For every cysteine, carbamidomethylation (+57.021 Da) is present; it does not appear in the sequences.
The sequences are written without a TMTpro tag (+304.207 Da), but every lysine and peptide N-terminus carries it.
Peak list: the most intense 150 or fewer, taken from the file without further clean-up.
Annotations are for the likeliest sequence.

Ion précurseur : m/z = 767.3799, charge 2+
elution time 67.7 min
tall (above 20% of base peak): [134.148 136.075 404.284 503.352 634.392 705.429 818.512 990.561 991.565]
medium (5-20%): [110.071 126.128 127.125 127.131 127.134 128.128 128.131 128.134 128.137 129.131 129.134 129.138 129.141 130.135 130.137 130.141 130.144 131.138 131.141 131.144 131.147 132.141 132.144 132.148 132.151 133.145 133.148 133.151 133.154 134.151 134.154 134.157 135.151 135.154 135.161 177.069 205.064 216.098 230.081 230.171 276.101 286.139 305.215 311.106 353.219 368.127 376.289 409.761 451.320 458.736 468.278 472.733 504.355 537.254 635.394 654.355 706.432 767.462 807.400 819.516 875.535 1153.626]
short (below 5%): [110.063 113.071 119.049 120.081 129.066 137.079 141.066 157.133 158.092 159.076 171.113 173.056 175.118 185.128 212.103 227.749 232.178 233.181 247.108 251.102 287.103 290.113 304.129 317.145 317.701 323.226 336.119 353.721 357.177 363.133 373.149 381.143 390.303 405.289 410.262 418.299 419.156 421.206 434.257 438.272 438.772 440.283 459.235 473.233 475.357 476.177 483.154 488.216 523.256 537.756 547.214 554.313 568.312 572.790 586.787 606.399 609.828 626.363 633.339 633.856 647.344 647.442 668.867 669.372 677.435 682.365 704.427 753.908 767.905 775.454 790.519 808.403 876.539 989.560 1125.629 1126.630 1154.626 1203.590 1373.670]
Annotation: 381.143 -> y_4, 404.284 -> b_1, 503.352 -> b_2, 634.392 -> b_3, 705.429 -> b_4, 818.512 -> b_5, 875.535 -> b_6, 990.561 -> b_7, 1153.626 -> b_8, 159.076 -> y_2-H2O, 216.098 -> y_3-H2O, 317.145 -> y_4-CH4SO, 363.133 -> y_4-H2O, 376.289 -> a_1, 475.357 -> a_2, 606.399 -> a_3, 677.435 -> a_4, 790.519 -> a_5, 1125.629 -> a_8, 129.066 -> GA internal, 157.133 -> AL-CO internal, 171.113 -> LG internal, 173.056 -> GD internal, 177.069 -> M[Oxidation]G-CO internal, 185.128 -> AL internal, 205.064 -> M[Oxidation]G internal, 276.101 -> M[Oxidation]GA internal, 286.139 -> LGD internal, 311.106 -> YM[Oxidation] internal, 336.119 -> GDY internal, 357.177 -> ALGD internal, 368.127 -> YM[Oxidation]G internal, 483.154 -> GDYM[Oxidation] internal, 136.075 -> Y immonium, 305.215 -> whole tag, 126.128 -> tag reporter, 127.125 -> tag reporter, 127.131 -> tag reporter, 127.134 -> tag reporter, 128.128 -> tag reporter, 128.131 -> tag reporter, 128.134 -> tag reporter, 128.137 -> tag reporter, 129.131 -> tag reporter, 129.134 -> tag reporter, 129.138 -> tag reporter, 129.141 -> tag reporter, 130.135 -> tag reporter, 130.137 -> tag reporter, 130.141 -> tag reporter, 130.144 -> tag reporter, 131.138 -> tag reporter, 131.141 -> tag reporter, 131.144 -> tag reporter, 131.147 -> tag reporter, 132.141 -> tag reporter, 132.144 -> tag reporter, 132.148 -> tag reporter, 132.151 -> tag reporter, 133.145 -> tag reporter, 133.148 -> tag reporter, 133.151 -> tag reporter, 133.154 -> tag reporter, 134.148 -> tag reporter, 134.151 -> tag reporter, 134.154 -> tag reporter, 134.157 -> tag reporter, 135.151 -> tag reporter, 135.154 -> tag reporter, 135.161 -> tag reporter, 137.079 -> Y immonium iso1, 405.289 -> b_1 iso1, 504.355 -> b_2 iso1, 635.394 -> b_3 iso1, 706.432 -> b_4 iso1, 819.516 -> b_5 iso1, 876.539 -> b_6 iso1, 991.565 -> b_7 iso1, 1126.630 -> a_8 iso1, 1154.626 -> b_8 iso1
Top hit: VVMALGDYM[Oxidation]GAS (prob. 0.90)
Modified residues: oxidation on M9
Monoisotopic mass: 1532.7539 Da
Precursor mass error: -5.7 ppm
Bond coverage: 8 of 11
Protein's organism: Homo sapiens
Residues whose order the peaks leave open: M9-S12

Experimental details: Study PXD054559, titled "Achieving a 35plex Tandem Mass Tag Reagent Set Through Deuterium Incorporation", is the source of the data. Origin (species): Homo sapiens. The sample: material: cells. Proteolytic enzyme: trypsin. Ion dissociation was performed by HCD.